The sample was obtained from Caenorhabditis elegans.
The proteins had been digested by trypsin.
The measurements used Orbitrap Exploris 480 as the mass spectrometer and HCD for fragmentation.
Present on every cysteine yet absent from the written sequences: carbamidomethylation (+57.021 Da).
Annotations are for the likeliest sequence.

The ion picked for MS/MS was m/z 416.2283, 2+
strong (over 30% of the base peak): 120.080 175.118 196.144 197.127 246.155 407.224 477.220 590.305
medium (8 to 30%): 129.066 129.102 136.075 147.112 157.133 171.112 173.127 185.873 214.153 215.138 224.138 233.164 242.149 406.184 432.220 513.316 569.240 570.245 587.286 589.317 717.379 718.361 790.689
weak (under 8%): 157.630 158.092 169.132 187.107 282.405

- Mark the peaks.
  175.118 = y1; 246.155 = y2; 406.184 = y3; 477.220 = y4; 590.305 = y5; 242.149 = b2; 158.092 = y1-NH3; 224.138 = b2-H2O; 214.153 = a2; 407.224 = p-H2O^2+

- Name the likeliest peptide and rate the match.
  QLIACAR
Assignment confidence: near certain, 99%

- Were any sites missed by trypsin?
  No missed cleavages.

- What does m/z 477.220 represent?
  m/z: 477.220 | Ion: y4 | Description: the last 4 residues (ACAR), charge 1+

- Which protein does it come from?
  Arf-GAP domain-containing protein (git-1, Q19467), residues 136 to 142.

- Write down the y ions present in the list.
  y1, y2, y3, y4 and y5.